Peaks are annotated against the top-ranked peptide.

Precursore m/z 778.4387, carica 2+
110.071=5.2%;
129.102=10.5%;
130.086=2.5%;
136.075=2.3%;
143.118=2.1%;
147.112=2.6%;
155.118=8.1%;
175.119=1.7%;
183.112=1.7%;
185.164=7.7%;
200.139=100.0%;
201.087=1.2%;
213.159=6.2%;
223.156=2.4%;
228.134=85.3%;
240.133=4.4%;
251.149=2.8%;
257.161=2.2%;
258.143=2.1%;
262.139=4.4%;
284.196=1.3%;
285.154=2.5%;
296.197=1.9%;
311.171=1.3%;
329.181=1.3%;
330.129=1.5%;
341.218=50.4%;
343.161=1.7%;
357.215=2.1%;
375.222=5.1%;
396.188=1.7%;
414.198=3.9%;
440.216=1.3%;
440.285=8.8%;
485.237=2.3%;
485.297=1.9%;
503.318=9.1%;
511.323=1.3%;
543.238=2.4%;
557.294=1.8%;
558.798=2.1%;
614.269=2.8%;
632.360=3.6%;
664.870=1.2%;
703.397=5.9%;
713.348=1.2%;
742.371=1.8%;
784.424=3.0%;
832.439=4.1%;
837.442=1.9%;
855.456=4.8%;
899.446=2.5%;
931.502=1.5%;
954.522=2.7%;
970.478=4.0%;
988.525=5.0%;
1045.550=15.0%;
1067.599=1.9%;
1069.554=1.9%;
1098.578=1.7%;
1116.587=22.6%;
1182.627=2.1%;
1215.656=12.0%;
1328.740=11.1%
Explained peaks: 147.112: y1 +K | 262.139: y2 +D | 375.222: y3 +L | 503.318: y4 +K | 632.360: y5 +E | 703.397: y6 +A | 832.439: y7 +E | 931.502: y8 +V | 988.525: y9 +G | 1045.550: y10 +G | 1116.587: y11 +A | 558.798: y11^2 | 1215.656: y12 +V | 1328.740: y13 +L | 664.870: y13^2 | 228.134: b2 +[+57.0215]-AV | 341.218: b3 +L | 440.285: b4 +V | 511.323: b5 +A | 129.102: y1-18 | 130.086: y1-17 | 357.215: y3-18 | 1098.578: y11-18 | 200.139: a2 | 185.164: internal VL-28 | 201.087: internal EA | 213.159: internal VL | 240.133: internal EK-18 | 258.143: internal EK | 284.196: internal LVA | 285.154: internal VAGG | 311.171: internal AEK-18 | 329.181: internal AEK | 330.129: internal EAE | 343.161: internal GGVE
Proposed peptide: [+57.0215]-AVLVAGGVEAEKLDK
Posterior probability: 0.70
Alternative assignments: other, 0.30

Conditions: The sample was obtained from Escherichia coli. Enzyme: trypsin. Spectra were acquired by HCD fragmentation; the instrument was Q Exactive.